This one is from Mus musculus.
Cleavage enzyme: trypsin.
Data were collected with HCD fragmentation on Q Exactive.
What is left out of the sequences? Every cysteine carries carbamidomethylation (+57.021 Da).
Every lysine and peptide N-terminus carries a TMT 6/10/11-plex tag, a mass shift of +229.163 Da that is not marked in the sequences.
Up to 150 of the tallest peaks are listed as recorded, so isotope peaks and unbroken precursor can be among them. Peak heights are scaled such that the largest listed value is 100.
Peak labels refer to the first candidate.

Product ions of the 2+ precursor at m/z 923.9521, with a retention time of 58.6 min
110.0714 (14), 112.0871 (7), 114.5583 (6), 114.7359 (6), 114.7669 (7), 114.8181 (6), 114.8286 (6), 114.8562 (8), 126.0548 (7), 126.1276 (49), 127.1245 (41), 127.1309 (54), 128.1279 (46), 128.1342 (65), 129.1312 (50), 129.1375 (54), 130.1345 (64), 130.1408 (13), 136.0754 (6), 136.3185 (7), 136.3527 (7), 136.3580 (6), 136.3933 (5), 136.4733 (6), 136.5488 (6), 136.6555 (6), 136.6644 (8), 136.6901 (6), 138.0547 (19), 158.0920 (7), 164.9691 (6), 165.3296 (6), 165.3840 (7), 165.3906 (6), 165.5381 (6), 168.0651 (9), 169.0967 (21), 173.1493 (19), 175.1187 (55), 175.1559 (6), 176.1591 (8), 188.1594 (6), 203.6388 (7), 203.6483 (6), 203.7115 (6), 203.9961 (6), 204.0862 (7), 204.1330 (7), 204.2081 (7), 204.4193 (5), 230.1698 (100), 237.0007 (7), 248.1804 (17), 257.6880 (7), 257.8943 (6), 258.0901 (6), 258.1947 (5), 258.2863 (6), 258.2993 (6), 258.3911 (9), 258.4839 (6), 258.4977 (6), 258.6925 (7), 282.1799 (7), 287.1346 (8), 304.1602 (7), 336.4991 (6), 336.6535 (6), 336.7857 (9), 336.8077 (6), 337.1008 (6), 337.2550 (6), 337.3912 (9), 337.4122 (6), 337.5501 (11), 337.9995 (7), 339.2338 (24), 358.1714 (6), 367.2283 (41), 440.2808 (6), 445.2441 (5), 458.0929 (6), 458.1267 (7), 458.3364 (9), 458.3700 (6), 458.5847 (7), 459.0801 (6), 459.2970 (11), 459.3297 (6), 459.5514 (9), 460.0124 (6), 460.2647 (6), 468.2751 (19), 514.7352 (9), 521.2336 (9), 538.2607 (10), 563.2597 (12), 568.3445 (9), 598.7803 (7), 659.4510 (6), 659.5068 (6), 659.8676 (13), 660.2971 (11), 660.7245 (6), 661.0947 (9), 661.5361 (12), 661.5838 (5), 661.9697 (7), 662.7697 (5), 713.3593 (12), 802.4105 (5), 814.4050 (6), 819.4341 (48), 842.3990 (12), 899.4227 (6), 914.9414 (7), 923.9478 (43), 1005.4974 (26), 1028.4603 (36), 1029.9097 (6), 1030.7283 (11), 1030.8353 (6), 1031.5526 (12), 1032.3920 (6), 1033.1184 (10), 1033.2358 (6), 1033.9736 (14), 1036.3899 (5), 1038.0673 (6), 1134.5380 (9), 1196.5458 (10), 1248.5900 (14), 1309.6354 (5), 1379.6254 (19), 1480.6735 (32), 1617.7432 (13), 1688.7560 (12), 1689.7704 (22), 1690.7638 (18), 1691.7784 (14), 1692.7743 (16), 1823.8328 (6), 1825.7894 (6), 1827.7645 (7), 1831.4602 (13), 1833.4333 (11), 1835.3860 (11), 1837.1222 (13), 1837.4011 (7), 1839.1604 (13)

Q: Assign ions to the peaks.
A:
y1+ +R: 175.1187
y2+ +E: 304.1602
y4+ +YA: 538.2607
y7+ +PAI: 819.4341
y9+ +GE: 1005.4974
y10+ +E: 1134.5380
y11+ +N: 1248.5900
y12+ +M: 1379.6254
y13+ +T: 1480.6735
b1+ +H: 367.2283
b2+ +T: 468.2751
b4+ +MN: 713.3593
b5+ +E: 842.3990
b6+ +G: 899.4227
b7+ +E: 1028.4603
b7++: 514.7352
b8++ +P: 563.2597
b9+ +A: 1196.5458
b9++: 598.7803
b10+ +I: 1309.6354
y1-NH3+: 158.0920
y2-NH3+: 287.1346
y3-NH3+: 358.1714
y4-NH3+: 521.2336
y7-NH3+: 802.4105
a1+: 339.2338
a2+: 440.2808
a5+: 814.4050
p-H2O++: 914.9414
p++: 923.9478
int. PAI: 282.1799
int. PAIY: 445.2441
immonium H: 110.0714
immonium R-NH3: 112.0871
immonium Y: 136.0754
intact tag: 230.1698
reporter ion: 126.1276
reporter ion: 127.1245
reporter ion: 127.1309
reporter ion: 128.1279
reporter ion: 128.1342
reporter ion: 129.1312
reporter ion: 129.1375
reporter ion: 130.1345
reporter ion: 130.1408

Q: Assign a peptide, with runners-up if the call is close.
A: HTMNEGEPAIYAER (very high, 99%)

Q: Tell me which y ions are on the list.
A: y1, y2, y4, y7, y9, y10, y11, y12 and y13.